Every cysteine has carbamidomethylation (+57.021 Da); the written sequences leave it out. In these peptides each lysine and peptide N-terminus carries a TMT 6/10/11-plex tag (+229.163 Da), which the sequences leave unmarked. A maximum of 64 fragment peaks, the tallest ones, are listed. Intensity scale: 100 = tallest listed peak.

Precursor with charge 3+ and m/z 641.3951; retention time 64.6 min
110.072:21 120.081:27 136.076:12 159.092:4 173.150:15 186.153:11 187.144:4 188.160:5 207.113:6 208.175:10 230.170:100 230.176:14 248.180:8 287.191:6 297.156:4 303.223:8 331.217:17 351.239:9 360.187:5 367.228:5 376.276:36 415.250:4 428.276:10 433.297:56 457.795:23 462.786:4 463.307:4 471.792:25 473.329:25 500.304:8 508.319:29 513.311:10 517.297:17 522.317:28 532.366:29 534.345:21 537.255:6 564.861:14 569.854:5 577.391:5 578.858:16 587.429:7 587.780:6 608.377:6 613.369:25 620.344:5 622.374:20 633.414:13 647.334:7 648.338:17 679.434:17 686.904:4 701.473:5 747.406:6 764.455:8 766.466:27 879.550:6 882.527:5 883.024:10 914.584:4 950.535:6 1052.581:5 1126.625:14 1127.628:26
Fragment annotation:
* 376.28 = y1+
* 433.30 = y2+
* 532.37 = y3+
* 679.43 = y4+
* 766.47 = y5+
* 879.55 = y6+
* 587.43 = b1+
* 701.47 = b3+
* 351.24 = b3++
* 428.28 = b5++
* 471.79 = b6++
* 522.32 = b7++
* 578.86 = b8++
* 622.37 = b9++
* 462.79 = b6-H2O++
* 513.31 = b7-H2O++
* 569.85 = b8-H2O++
* 613.37 = b9-H2O++
* 686.90 = b10-H2O++
* 120.08 = imm(F)
* 230.17 = whole tag
ID: KGGPGSTLSFVGK
How sure: 99%
Modifications: only the fixed ones | Formula: C79[13C]12H151N18[15N]3O23 | Precursor mass error: +1.5 ppm | Share of listed intensity explained: 51% | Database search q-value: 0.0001 | From protein: Telomerase RNA component interacting RNase (TRIR, Q9BQ61) | Residues: 106-118 | Protein's organism: Homo sapiens | Precursor neutral mass: 1921.163 Da | Residues the ladder does not order: P4-G5
Looks chimeric with: TWMVGTK, 2+, precursor 640.88. Ions: b2+ 517.30, y3+ 534.35, y4+ 633.41, b3+ 648.34, b4+ 747.41, y5+ 764.46, y6+ 950.54

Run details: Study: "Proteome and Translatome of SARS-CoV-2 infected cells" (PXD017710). The origin of the sample is Homo sapiens. Conditions of this sample: run type: fraction series; material: cells; fraction: 8. Digested with trypsin. Acquisition: HCD on Q Exactive HF.